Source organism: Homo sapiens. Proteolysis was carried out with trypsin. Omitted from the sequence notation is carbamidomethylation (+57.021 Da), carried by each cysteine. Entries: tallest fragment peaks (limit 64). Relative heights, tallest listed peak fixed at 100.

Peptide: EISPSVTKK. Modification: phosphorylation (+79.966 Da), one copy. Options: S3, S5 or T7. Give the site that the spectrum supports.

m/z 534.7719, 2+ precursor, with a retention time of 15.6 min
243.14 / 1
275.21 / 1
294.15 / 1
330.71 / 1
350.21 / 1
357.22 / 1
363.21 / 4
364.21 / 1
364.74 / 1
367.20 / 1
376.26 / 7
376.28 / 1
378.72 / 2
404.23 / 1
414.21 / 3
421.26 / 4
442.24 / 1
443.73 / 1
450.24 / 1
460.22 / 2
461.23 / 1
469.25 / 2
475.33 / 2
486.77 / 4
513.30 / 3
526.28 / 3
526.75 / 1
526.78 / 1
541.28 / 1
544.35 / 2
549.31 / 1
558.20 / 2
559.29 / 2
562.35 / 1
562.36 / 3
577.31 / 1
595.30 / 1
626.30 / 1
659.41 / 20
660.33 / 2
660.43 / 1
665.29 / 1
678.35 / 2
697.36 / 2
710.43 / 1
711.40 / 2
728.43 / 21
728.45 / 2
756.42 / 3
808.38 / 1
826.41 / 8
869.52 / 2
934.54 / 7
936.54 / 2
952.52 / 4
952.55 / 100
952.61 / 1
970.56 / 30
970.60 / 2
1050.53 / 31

EIS[+79.9663]PSVTKK, with S3 as the site. Ion evidence (y5 at 562.36 and y6 at 659.41) fits S3, not S5. Judged by y3 at 376.26, y5 at 562.36 and y6 at 659.41, the fit is to S3 and not to T7.

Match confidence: 0.99
Explained peaks: b2 243.14; y2 275.21; y3 376.26; y8-H3PO4++ 421.26; y4 475.33; int(PSVTK) 513.30; y5 562.36; y6 659.41; y7-H3PO4 728.43; y7 826.41